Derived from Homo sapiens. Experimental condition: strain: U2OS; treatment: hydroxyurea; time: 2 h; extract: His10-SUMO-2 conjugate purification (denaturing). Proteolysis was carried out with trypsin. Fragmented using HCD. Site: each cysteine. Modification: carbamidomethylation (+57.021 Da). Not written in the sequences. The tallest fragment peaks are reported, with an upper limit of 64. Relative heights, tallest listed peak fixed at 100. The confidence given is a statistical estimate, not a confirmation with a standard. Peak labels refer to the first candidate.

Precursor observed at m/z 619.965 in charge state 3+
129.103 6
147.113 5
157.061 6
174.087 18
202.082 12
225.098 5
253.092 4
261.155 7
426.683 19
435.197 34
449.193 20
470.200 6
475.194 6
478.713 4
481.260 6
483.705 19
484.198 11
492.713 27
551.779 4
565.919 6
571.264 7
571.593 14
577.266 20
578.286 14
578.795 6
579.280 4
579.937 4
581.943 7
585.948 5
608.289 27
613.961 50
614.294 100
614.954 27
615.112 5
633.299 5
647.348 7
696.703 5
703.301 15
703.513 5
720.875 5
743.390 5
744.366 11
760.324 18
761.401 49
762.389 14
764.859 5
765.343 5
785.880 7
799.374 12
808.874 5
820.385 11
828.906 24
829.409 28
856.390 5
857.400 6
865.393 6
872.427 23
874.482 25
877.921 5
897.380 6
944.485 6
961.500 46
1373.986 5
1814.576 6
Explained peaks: 129.103 y1-18; 147.113 y1; 174.087 a2; 202.082 b2; 225.098 internal-HS; 261.155 y2; 449.193 b8^2; 481.260 y8^2; 483.705 b9-18^2; 484.198 b9-17^2; 492.713 b9^2; 578.286 y10^2; 613.961 parent-18^3; 614.294 parent-17^3; 647.348 y5; 703.301 b6; 720.875 y12^2; 743.390 y6-18; 744.366 y6-17; 760.324 b7; 761.401 y6; 799.374 b14^2; 820.385 y14-17^2; 828.906 y14^2; 829.409 y14^2 iso1; 856.390 b15^2; 872.427 y15^2; 874.482 y7; 897.380 b8; 944.485 y8-17; 961.500 y8
ID: NSSEREGHSINTRENK 0.99
Chemical formula: C72H120N28O30; Calculated mass: 1856.8725 Da; Explained intensity: 67%; Cleavages seen: 11 of 15; Taxon: Homo sapiens; Measured neutral mass: 1856.873 Da; Residues the ladder does not order: S3-E4, R5-E6, T12-E14